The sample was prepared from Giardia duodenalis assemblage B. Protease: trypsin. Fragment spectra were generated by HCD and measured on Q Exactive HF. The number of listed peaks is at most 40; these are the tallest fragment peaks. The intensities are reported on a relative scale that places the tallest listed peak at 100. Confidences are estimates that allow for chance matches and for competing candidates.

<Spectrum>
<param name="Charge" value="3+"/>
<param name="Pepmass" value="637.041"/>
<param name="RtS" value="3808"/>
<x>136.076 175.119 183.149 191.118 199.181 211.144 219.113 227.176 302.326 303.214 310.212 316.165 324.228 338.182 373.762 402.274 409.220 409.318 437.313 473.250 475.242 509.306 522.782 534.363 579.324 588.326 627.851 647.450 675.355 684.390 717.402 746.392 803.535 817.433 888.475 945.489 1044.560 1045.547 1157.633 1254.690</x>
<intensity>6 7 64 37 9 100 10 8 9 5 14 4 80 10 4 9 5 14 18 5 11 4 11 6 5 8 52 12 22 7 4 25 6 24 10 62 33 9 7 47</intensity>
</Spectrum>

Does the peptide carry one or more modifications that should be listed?
None.

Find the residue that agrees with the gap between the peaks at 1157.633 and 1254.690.
The gap comes to 97.057. The residue that fits is proline (P), residue mass 97.053.

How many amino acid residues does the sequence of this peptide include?
18 residues.

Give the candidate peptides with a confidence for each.
AFPLLIPLVGAAASLHYR [99%]

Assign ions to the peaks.
imm. Y = 136.076 | y(1) = 175.119 | int PL-28 = 183.149 | a(2) = 191.118 | int LL-28 = 199.181 | int PL = 211.144 | b(2) = 219.113 | int LL = 227.176 | int PLV = 310.212 | b(3) = 316.165 | int PLL = 324.228 | y(2) = 338.182 | y(7)^2+ = 409.220 | int PLLI = 437.313 | y(9)^2+ = 473.250 | y(3) = 475.242 | int PLVGAA = 509.306 | y(10)^2+ = 522.782 | int PLLIP = 534.363 | y(11)^2+ = 579.324 | y(4) = 588.326 | y(12)^2+ = 627.851 | int PLLIPL = 647.450 | y(5) = 675.355 | y(13)^2+ = 684.390 | y(6) = 746.392 | y(7) = 817.433 | y(8) = 888.475 | y(9) = 945.489 | y(10) = 1044.560 | y(11) = 1157.633 | y(12) = 1254.690

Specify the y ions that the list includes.
y1, y2, y3, y4, y5, y6, y7, y8, y9, y10, y11, y12 and y13.

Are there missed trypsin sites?
The peptide contains none.